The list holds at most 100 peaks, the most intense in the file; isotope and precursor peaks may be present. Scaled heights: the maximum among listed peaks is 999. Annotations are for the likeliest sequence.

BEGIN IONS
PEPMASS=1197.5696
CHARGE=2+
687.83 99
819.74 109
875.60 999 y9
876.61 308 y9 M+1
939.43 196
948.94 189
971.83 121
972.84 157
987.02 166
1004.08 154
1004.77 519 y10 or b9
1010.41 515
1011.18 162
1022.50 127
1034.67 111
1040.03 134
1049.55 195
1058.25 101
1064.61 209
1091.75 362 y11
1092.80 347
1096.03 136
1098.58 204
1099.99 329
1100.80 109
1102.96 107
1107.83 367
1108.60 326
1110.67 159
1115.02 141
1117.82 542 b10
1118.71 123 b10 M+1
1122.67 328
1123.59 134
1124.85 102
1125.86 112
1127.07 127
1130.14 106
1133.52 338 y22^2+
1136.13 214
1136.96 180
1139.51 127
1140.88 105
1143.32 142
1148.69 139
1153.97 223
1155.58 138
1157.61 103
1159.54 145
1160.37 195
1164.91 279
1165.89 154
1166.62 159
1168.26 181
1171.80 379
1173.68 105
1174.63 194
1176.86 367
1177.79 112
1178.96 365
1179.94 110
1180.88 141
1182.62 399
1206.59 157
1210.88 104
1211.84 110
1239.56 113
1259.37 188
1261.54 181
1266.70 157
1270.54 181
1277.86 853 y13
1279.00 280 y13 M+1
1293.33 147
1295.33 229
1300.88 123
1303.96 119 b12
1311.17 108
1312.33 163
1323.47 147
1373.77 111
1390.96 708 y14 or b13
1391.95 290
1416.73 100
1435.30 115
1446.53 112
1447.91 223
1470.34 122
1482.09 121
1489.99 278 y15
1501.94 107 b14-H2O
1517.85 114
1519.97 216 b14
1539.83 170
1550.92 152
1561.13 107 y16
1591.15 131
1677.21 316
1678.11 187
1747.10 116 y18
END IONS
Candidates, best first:
1. ELLYEGEAVIADSEPGSSGSDLR: 0.90
Molecular formula: C101H160N26O41
Matched intensity: 29%
Bonds covered: 7 of 22
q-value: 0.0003
Taxon: Selaginella moellendorffii
Residues the ladder does not order: L2-E5, G6-E7, V9-I10, A11-D12, S13-E14, P15-R23

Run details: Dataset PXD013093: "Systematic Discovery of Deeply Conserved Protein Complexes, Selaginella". In terms of species, the sample is from Selaginella moellendorffii. Conditions of this sample: run type: fraction series; material: green tissue; extract: native protein extract, size exclusion chromatography; fraction: SEC fraction 06. Proteins were cut into peptides with trypsin. Mass spectrometer: Orbitrap Fusion Lumos. MS2 resolution: low (0.5 m/z tolerance).